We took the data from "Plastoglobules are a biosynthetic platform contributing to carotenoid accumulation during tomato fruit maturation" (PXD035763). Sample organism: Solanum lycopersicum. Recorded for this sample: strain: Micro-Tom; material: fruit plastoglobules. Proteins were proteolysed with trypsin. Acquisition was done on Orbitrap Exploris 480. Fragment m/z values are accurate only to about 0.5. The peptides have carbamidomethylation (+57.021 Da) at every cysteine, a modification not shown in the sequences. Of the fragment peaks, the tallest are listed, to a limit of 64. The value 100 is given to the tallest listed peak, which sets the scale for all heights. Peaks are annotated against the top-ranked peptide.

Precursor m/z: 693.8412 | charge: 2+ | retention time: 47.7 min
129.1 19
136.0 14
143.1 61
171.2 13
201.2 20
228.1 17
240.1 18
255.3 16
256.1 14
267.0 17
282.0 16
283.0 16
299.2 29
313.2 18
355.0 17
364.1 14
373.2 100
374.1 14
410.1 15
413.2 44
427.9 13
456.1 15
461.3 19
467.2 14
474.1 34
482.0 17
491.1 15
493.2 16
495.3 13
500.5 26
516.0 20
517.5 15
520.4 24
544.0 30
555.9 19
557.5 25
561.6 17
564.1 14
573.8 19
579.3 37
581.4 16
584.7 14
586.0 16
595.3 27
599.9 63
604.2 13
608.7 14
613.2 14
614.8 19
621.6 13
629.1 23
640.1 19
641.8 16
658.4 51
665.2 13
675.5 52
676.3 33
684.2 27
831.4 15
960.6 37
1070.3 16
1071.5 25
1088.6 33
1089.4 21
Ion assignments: 129.1 (y1-H2O) | 143.1 (a2) | 171.2 (b2) | 299.2 (b3) | 373.2 (y3) | 374.1 (y3 iso1) | 474.1 (y4) | 658.4 (y11²⁺) | 831.4 (y7) | 960.6 (y8) | 1071.5 (y9-NH3) | 1088.6 (y9) | 1089.4 (y9 iso1)
Shortlist:
1. AVQQEDELTPEK: very strong
Modifications: none
Formula: C58H95N15O24
Calculated monoisotopic mass: 1385.6674 Da
Matched intensity: 30%
Cleavages seen: 7 of 11
From protein: MPN domain-containing protein (LOC101259629, A0A3Q7GAC5)
Protein positions: 261-272
Species: Solanum lycopersicum
Observed mass: 1385.668 Da
Residues whose order the peaks leave open: D6-L8, P10-K12